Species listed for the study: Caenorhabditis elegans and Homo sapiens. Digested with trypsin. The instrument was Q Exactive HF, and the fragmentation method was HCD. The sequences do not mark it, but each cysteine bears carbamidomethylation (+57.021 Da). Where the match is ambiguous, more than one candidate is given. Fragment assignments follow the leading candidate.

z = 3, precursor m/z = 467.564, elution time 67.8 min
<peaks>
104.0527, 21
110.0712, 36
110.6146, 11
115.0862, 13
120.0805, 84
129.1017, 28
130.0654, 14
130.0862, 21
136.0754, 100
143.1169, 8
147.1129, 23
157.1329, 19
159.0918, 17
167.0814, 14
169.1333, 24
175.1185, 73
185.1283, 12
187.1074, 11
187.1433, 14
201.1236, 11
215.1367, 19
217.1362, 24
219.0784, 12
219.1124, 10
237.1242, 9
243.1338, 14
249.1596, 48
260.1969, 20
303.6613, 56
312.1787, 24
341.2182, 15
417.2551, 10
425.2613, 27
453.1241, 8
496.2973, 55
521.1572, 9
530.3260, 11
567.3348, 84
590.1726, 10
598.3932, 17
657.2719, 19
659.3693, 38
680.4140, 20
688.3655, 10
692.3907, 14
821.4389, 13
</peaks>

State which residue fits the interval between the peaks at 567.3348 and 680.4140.
The gap is 113.0792, which matches leucine or isoleucine (L/I), residue mass 113.0841.

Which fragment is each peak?
mz,ion
104.05,immonium M
110.07,immonium H
175.12,y1
312.18,y2
425.26,y3
496.30,y4
521.16,b4
567.33,y5
590.17,b5-H2O
657.27,b6-CH4SO
680.41,y6

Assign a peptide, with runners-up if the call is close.
M(ox)EEDSLLAALHR
Estimated confidence: 99%
Other candidates: none

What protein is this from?
NXPE family member 3 (NXPE3, Q969Y0, Homo sapiens), residues 76 to 87.